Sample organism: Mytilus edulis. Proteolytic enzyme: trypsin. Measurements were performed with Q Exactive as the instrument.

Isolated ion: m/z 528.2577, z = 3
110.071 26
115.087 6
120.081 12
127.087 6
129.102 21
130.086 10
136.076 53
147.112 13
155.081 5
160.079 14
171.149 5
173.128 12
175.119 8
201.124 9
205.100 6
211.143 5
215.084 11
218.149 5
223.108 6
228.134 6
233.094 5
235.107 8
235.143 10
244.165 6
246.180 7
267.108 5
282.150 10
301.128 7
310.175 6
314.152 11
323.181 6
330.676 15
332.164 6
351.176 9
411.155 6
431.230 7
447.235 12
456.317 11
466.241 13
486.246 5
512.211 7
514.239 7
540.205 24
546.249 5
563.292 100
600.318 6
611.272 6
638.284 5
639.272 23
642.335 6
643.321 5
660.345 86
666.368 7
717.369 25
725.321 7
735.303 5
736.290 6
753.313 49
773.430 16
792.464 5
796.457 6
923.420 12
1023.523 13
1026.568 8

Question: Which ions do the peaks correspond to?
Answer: y1 +R at 175.119; y4 +SFG at 466.241; y5 +P at 563.292; y5^2 at 282.150; y6 +P at 660.345; y6^2 at 330.676; y7 +G at 717.369; b5 at 540.205; b6 +V at 639.272; b7 +N at 753.313; b9 +IG at 923.420; y6-H2O at 642.335; y6-NH3 at 643.321; b7-H2O at 735.303; b7-NH3 at 736.290; a5 at 512.211; a7 at 725.321; int(GP-CO) at 127.087; int(GP) at 155.081; int(NI) at 228.134; int(SF) at 235.107; int(HE) at 267.108; imm H at 110.071; imm F at 120.081

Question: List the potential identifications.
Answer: DGTHEVNIGPPSFGR (very high)
Likely co-fragmented peptide: MTVVQSYIGGVHYK (3+), giving y1 at 147.112; b2 at 233.094; y2 at 310.175; b3 at 332.164; b4 at 431.230; y3 at 447.235; y7 at 773.430; y9 at 1023.523